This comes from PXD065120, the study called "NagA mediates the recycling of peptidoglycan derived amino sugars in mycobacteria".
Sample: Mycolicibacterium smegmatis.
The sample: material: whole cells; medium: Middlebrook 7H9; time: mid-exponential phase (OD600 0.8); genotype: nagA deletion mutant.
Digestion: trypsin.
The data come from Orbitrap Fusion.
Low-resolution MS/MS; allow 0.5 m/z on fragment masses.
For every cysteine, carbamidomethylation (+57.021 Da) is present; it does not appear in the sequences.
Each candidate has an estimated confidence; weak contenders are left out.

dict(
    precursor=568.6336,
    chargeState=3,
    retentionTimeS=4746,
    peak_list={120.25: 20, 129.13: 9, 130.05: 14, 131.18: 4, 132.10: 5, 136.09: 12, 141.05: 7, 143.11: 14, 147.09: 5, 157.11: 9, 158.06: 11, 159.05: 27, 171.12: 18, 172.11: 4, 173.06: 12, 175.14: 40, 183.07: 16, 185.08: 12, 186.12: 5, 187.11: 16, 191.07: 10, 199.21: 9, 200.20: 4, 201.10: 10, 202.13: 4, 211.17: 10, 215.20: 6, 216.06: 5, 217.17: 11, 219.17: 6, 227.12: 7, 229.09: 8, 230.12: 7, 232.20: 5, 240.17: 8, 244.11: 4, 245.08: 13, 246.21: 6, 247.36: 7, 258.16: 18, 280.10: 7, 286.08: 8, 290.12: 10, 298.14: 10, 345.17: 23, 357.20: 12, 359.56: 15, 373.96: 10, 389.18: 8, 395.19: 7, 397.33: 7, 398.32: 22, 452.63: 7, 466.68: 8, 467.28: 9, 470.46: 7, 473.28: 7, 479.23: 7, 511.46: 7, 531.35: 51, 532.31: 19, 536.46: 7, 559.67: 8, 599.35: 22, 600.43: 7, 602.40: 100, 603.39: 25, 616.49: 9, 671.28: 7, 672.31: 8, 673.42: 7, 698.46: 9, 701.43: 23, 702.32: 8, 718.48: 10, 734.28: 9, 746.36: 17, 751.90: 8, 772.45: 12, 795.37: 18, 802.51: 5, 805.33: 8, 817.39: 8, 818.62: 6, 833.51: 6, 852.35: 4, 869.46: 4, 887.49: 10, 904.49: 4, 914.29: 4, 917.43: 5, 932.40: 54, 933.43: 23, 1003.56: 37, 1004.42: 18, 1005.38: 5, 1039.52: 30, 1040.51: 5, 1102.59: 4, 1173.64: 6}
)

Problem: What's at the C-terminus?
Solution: R = arginine.

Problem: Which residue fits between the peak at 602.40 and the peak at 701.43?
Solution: Subtraction gives 99.03, which matches the residue mass of valine (V) (99.07).

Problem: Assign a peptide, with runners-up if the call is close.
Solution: VVREDFADAVAWVAR - high, 99%

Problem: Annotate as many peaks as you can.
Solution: imm. F 120.25, y1-H2O 157.11, imm. W 159.05, a2 171.12, y1 175.14, b2 199.21, y3 345.17, b6++ 373.96, b8++ 466.68, y4 531.35, y4 M+1 532.31, b5 599.35, b5 M+1 600.43, y5 602.40, y5 M+1 603.39, y6 701.43, y6 M+1 702.32, b6 746.36, y7 772.45, b7 817.39, y8-H2O 869.46, y8 887.49, b8 932.40, b8 M+1 933.43, b9 1003.56, b9 M+1 1004.42, b10 1102.59, b11 1173.64

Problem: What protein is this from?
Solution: Beta sliding clamp (dnaN, A0QND6), residues 15 to 29.

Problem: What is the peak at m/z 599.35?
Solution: m/z: 599.35 | Ion: b5 | Description: the first 5 residues (VVRED), charge 1+

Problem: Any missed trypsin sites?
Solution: No cut occurred after R3, so the count is 1.